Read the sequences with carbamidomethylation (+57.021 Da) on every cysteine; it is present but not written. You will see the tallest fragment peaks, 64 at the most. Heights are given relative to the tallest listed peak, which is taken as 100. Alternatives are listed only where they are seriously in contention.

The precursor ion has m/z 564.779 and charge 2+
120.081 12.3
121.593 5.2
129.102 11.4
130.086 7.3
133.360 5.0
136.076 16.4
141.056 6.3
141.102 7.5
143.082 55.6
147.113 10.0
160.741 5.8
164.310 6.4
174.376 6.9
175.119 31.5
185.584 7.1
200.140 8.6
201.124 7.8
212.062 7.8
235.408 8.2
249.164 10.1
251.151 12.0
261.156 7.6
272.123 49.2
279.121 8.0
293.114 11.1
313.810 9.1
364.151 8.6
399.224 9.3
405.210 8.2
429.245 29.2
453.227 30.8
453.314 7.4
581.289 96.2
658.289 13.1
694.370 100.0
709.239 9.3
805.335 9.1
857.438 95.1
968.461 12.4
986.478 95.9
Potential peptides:
1. AAEYIQFMR [confident, 99%]
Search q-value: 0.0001
Order not shown by the fragments: F7-M8
Fragment annotation:
* 120.081 = immonium F
* 136.076 = immonium Y
* 143.082 = b2
* 175.119 = y1
* 272.123 = b3
* 293.114 = internal-EY
* 364.151 = internal-AEY
* 453.227 = y3
* 581.289 = y4
* 694.370 = y5
* 857.438 = y6
* 968.461 = y7-H2O
* 986.478 = y7

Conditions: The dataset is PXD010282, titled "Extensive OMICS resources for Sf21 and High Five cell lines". Species listed for the study: Spodoptera frugiperda and Trichoplusia ni. The sample: strain: High Five; material: cells; extract: tryptic peptides, high pH reversed-phase prefractionated; method: MaxQuant Andromeda peak list, HCD FTMS. Enzymatic digestion was performed using trypsin. Where isotope peaks gave a fragment's charge, it was converted to its singly charged m/z.